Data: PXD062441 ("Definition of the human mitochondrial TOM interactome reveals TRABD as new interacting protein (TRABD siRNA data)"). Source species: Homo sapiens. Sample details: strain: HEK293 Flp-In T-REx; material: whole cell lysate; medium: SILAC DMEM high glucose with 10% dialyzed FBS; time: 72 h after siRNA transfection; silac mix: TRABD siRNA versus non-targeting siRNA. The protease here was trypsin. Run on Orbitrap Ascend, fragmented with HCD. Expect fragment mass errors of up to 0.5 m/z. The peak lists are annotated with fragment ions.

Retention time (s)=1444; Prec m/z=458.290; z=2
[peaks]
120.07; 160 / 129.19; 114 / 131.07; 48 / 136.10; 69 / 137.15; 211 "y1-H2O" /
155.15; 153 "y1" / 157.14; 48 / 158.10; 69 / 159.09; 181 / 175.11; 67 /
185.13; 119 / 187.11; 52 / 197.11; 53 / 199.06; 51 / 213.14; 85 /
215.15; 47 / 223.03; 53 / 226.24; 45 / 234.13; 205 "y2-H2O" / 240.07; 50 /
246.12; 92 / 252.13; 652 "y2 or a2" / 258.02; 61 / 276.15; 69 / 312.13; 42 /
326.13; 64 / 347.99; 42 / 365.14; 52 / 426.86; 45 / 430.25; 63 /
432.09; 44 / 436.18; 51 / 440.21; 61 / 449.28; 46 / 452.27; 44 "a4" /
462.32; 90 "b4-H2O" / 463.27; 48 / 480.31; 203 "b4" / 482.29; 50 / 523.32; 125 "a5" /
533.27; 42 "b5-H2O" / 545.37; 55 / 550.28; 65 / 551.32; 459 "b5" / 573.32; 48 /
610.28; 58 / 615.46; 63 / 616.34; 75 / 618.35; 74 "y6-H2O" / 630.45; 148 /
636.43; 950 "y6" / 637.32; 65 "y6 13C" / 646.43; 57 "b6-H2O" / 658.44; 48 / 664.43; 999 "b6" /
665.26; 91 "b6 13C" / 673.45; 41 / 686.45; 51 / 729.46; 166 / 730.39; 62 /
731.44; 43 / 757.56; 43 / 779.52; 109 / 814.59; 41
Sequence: R[Label:13C(6)15N(4)]LAEALPK[Label:13C(6)15N(2)]
Certainty: 99%
Molecular formula: C28[13C]12H72N6[15N]6O11
Intensity explained: 58%
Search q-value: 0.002
From protein: Transcription factor BTF3 (BTF3, P20290)
Location: 164-171
Organism: Homo sapiens
Observed mass: 914.565 Da
Order not shown by the fragments: R1-L2, A3-E4